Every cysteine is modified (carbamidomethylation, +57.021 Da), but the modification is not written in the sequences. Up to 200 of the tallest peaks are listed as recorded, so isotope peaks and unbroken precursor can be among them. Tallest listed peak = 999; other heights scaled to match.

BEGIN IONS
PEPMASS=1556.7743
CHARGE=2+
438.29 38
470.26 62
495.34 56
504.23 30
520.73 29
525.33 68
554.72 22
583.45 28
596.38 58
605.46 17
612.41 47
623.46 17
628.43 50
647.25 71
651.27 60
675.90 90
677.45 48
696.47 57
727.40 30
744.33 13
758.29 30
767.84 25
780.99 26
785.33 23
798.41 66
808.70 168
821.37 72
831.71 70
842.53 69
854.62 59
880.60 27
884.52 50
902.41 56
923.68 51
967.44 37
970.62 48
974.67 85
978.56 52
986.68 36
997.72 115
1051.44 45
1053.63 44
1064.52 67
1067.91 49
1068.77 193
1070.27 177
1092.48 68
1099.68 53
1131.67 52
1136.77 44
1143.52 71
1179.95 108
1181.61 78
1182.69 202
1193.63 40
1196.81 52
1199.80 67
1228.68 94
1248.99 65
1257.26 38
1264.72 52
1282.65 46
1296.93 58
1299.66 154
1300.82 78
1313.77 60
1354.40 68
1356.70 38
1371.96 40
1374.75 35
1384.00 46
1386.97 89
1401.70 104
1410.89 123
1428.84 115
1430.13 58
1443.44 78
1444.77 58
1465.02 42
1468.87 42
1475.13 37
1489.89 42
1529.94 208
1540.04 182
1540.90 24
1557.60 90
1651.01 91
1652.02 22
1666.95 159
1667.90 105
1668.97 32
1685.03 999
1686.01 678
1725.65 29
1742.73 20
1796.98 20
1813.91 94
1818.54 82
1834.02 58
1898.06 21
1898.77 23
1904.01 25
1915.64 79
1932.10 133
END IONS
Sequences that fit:
1. VVITAQTINEETEPELYDAEGNLINNSK(+8) [90%]
Modifications: a heavy SILAC label on K28
Elemental formula: C127[13C]6H214N32[15N]2O51
Precursor mass error: +0.0 ppm
Explained intensity: 38%
From protein: ATP-dependent Clp protease ATP-binding subunit ClpX (clpX, A6QHK8)
Protein's organism: Staphylococcus aureus
Precursor neutral mass: 3111.534 Da
Peak assignments: 470.26 y_4; 583.45 y_5; 612.41 b_6; 808.70 b_8-H2O; 923.68 b_9-NH3; 978.56 y_9-H2O; 1181.61 b_11-NH3; 1182.69 y_11; 1282.65 b_12-NH3; 1299.66 b_12; 1300.82 b_12 M+1; 1410.89 b_13-H2O; 1428.84 b_13; 1666.95 y_15-H2O; 1685.03 y_15; 1686.01 y_15 M+1; 1796.98 y_16-NH3; 1813.91 y_16; 1898.06 y_17-NH3

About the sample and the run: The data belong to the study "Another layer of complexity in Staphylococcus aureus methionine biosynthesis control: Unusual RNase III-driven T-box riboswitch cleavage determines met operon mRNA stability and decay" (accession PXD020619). Sample origin: Staphylococcus aureus subsp. aureus str. Newman. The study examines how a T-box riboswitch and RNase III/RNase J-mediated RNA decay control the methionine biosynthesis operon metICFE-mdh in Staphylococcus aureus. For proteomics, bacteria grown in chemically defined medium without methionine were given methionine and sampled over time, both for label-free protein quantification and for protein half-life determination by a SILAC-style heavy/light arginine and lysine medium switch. Sample conditions: strain: Newman; material: cells; medium: chemically defined medium without methionine; treatment: methionine addition after methionine deprivation; dose: 10 mM methionine. Cleaved with trypsin. Fragment m/z values are accurate only to about 0.5.